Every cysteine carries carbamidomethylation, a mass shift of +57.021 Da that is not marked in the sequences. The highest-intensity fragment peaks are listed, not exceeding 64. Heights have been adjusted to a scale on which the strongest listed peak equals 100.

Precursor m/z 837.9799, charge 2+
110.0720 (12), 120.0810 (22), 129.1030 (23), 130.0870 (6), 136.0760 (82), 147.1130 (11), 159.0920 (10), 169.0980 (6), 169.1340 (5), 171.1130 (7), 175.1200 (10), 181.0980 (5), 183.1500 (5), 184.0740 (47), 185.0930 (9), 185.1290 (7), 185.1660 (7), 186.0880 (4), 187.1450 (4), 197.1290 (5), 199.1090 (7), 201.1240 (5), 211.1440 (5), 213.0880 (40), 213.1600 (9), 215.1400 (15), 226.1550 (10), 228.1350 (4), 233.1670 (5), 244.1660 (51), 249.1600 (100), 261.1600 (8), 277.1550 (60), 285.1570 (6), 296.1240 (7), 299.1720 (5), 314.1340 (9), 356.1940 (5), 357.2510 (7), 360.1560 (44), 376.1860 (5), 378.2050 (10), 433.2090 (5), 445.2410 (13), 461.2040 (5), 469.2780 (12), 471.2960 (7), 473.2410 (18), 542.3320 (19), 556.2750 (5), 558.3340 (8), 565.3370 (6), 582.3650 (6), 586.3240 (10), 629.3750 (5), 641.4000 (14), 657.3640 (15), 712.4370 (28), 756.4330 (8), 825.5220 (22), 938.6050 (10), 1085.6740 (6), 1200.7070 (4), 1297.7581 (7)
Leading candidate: YLTPDFLLAVANLPK
P(correct): 99%
Mods: none | Elemental formula: C81H127N17O21 | Monoisotopic mass: 1673.9392 Da | Matched intensity: 81% | Backbone bonds with an ion: 13 of 14 | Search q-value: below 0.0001 | Measured neutral mass: 1673.945 Da | Stretches of unproven order: Y1-L2
Peak identities:
249.16  a2
136.08  Y immonium
277.16  b2
244.17  y2
360.16  PDF internal
213.09  PD internal
712.44  y7
129.10  y1-H2O
120.08  F immonium
825.52  y8
542.33  y5
473.24  PDFL internal
657.36  PDFLLA internal
215.14  LT internal
641.40  y6
147.11  y1
378.21  b3
586.32  PDFLL internal
226.16  y2-H2O
938.61  y9
314.13  TPD internal
185.09  PD-CO internal
261.16  FL internal
1297.76  y12
296.12  TPD-H2O internal
199.11  TP internal
471.30  y4
171.11  AV internal
357.25  y3
185.13  LA internal
285.16  VAN internal
1085.67  y10
130.09  y1-NH3
197.13  LT-H2O internal
299.17  ANL internal
356.19  AVAN internal
233.17  FL-CO internal
211.14  LP internal
461.20  TPDF internal
181.10  TP-H2O internal
183.15  LP-CO internal
376.19  DFL internal
187.15  LT-CO internal
1200.71  y11
228.14  NL internal
186.09  AN internal

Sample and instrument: The sample was sourced from Neurospora crassa. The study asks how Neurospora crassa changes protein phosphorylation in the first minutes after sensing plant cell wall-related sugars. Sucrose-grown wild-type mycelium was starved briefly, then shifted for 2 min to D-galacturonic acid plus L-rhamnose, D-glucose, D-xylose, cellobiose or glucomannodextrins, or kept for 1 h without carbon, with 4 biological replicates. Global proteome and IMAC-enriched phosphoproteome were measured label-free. Digestion was done with trypsin. Source instrument: Q Exactive.